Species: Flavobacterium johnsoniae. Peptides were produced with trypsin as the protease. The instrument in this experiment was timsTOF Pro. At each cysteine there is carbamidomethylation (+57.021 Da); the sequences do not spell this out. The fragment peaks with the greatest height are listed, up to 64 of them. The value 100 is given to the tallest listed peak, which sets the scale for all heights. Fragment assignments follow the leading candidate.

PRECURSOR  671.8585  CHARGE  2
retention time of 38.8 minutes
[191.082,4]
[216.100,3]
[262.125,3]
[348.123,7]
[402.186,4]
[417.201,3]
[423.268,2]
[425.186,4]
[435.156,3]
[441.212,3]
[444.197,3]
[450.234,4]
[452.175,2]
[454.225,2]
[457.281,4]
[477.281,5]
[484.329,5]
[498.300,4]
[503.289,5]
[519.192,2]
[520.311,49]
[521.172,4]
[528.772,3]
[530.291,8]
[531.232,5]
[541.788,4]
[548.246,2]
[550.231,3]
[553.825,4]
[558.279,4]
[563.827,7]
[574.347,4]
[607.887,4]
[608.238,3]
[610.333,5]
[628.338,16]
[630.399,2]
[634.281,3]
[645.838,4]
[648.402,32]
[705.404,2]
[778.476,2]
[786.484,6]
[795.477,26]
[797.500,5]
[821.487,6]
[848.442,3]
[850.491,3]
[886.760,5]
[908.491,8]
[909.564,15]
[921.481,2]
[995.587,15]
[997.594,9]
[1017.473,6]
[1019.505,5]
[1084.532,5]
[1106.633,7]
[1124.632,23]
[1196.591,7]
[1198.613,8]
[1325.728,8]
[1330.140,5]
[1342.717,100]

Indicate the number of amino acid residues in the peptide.
Residues: 11.

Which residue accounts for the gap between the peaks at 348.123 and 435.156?
The spacing of 87.033 matches serine (S), whose residue mass is 87.032.

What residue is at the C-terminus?
Lysine, symbol K.

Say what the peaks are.
520.31 = y4, 648.40 = y5, 795.48 = y6, 1124.63 = y9, 628.34 = y10++, 995.59 = y8, 348.12 = b3, 1196.59 = b10, 1106.63 = y9-H2O, 503.29 = y4-NH3, 498.30 = y8++, 191.08 = a2, 553.83 = y9-H2O++, 435.16 = b4, 423.27 = y3, 548.25 = b5

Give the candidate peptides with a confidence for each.
  SMESLFKPYIK (confident, 99%)

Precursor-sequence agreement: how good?
The deviation from the calculated m/z of 671.8574 is +1.6 ppm.